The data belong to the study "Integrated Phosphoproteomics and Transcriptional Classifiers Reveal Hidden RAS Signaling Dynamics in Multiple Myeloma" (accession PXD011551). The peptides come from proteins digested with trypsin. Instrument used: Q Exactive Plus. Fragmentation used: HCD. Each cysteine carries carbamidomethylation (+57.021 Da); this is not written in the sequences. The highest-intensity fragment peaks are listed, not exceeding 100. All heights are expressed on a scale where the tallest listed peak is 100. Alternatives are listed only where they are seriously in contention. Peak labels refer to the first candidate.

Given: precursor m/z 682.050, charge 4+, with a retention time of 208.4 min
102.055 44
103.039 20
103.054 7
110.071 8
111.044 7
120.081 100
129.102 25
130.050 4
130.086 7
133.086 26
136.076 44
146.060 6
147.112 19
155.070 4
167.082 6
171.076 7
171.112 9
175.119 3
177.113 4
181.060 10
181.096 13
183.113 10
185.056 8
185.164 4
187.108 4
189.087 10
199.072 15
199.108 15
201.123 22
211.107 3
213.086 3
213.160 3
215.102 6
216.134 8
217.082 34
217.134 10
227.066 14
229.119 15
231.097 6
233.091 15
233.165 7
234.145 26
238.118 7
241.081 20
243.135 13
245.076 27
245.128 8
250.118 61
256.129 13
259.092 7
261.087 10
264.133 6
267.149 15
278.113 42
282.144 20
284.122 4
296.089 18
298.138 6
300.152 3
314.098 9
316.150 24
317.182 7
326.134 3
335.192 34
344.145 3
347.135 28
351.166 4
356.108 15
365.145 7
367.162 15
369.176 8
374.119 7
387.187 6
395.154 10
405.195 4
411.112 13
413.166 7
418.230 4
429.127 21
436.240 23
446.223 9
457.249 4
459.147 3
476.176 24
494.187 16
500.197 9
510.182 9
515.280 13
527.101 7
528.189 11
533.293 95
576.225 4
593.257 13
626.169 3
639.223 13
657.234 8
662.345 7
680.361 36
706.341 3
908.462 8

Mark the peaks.
  147.112 y1+
  234.145 y2+
  335.192 y3+
  436.240 y4+
  533.293 y5+
  267.149 y5++
  680.361 y6+
  278.113 b2+
  365.145 b3+
  494.187 b4+
  593.257 b5+
  706.341 b6+
  129.102 y1-H2O+
  130.086 y1-NH3+
  216.134 y2-H2O+
  317.182 y3-H2O+
  418.230 y4-H2O+
  515.280 y5-H2O+
  662.345 y6-H2O+
  446.223 y8-NH3++
  261.087 b2-NH3+
  347.135 b3-H2O+
  476.176 b4-H2O+
  576.225 b5-NH3+
  250.118 a2+
  171.076 internal TS-H2O
  171.112 internal PT-CO
  181.096 internal PT-H2O
  185.164 internal VI-CO
  187.108 internal VD-CO
  189.087 internal TS
  199.072 internal SE-H2O
  199.108 internal PT
  201.123 internal EV-CO
  211.107 internal EV-H2O
  213.160 internal VI
  215.102 internal VD
  217.082 internal SE
  217.134 internal FP-CO
  227.066 internal DE-H2O
  229.119 internal EV
  231.097 internal EE-CO
  241.081 internal EE-H2O
  243.135 internal IE
  245.076 internal DE
  245.128 internal FP
  259.092 internal EE
  282.144 internal PTT-H2O
  298.138 internal SEV-H2O
  300.152 internal PTT
  316.150 internal SEV
  326.134 internal EVD-H2O
  344.145 internal EVD
  356.108 internal EED-H2O
  374.119 internal EED
  387.187 internal PTTS
  527.101 internal DES(+79.97)D
  102.055 immonium E
  120.081 immonium F
  136.076 immonium Y

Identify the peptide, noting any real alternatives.
NYSEVIEVDES(+79.97)DVEEDIFPTTSK - 99%

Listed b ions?
b2, b3, b4, b5 and b6.